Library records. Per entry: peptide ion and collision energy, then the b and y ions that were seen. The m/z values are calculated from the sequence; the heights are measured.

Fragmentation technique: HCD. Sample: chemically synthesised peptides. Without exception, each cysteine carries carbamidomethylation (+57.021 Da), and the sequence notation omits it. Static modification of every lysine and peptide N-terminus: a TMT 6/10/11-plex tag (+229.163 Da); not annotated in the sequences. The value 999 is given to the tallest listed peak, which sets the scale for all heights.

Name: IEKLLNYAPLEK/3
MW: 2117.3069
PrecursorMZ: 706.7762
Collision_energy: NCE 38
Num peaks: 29
343.254 80 b1+
358.231 150 y4++
376.276 270 y1+
393.750 10 y5++
415.281 140 b3++
471.823 270 b4++
505.318 230 y2+
528.365 260 b5++
585.387 819 b6++
618.402 130 y3+
666.918 609 b7++
702.437 639 b8++
715.455 999 y4+
750.963 20 b9++
786.492 220 y5+
807.505 20 b10++
824.016 30 y10++
829.555 30 b3+
872.026 20 b11++
888.537 50 y11++
942.639 40 b4+
949.556 80 y6+
1055.723 30 b5+
1063.599 80 y7+
1169.766 40 b6+
1176.683 50 y8+
1289.767 20 y9+
1332.829 40 b7+
1403.866 40 b8+

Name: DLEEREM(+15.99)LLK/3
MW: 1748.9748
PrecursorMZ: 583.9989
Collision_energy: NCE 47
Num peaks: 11
245.184 10 y2++
345.197 999 b1+
376.276 989 y1+
436.737 270 b5++
458.281 539 b2+
489.360 629 y2+
501.259 90 b6++
587.324 799 b3+
602.444 220 y3+
716.366 320 b4+
872.468 20 b5+

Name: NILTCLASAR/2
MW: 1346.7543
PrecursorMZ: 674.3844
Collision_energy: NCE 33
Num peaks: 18
175.119 859 y1+
246.156 110 y2+
333.188 120 y3+
344.213 999 b1+
404.225 110 y4+
457.297 809 b2+
517.309 90 y5+
570.381 529 b3+
671.429 320 b4+
677.340 160 y6+
778.388 450 y7+
831.460 400 b5+
891.472 669 y8+
944.544 220 b6+
1004.556 300 y9+
1015.581 270 b7+
1102.613 130 b8+
1173.650 60 b9+

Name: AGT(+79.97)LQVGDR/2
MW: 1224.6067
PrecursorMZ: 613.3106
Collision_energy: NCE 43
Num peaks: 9
175.119 999 y1+
290.146 40 y2+
301.207 200 b1+
347.167 110 y3+
358.229 140 b2+
446.236 120 y4+
574.294 60 y5+
687.378 110 y6+
780.385 20 b5+

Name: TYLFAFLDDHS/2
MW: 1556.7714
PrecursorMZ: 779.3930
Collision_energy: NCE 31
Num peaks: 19
243.109 679 y2+
331.218 150 b1+
358.136 400 y3+
473.163 240 y4+
494.281 180 b2+
586.247 160 y5+
607.365 360 b3+
726.872 589 b10++
733.315 140 y6+
754.434 420 b4+
804.352 80 y7+
825.471 729 b5+
951.421 60 y8+
972.539 519 b6+
1064.505 40 y9+
1085.623 240 b7+
1200.650 480 b8+
1227.568 60 y10+
1315.677 999 b9+